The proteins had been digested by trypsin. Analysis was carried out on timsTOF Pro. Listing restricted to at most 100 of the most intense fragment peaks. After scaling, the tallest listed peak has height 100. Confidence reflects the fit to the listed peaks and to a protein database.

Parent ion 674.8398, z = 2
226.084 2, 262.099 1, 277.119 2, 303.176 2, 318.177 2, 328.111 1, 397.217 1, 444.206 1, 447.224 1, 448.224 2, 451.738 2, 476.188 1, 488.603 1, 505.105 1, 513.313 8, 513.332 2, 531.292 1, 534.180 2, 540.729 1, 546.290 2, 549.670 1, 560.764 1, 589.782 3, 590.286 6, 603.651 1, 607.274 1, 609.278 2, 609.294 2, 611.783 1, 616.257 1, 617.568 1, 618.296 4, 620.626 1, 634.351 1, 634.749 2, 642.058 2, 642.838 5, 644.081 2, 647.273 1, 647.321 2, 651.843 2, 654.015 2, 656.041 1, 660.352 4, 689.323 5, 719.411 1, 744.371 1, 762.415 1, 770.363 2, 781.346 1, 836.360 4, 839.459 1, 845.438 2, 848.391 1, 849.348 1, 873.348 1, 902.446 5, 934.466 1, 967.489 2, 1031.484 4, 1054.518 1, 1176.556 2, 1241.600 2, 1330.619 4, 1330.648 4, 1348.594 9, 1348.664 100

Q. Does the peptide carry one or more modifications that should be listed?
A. Yes. The peptide carries the following: oxidation on M8.

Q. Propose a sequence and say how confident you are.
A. IGFEGGQM[+15.9949]PLQR
Confidence: confident
Close rivals: none

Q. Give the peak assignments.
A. [(303.176, "y2"), (513.313, "y4"), (660.352, "y5"), (845.438, "y7"), (902.446, "y8"), (1031.484, "y9"), (589.782, "y10++"), (618.296, "y11++"), (318.177, "b3"), (447.224, "b4"), (689.323, "b7"), (836.360, "b8"), (967.489, "y9-CH4SO"), (609.294, "y11-H2O++"), (642.838, "p-CH4SO++"), (1348.664, "p")]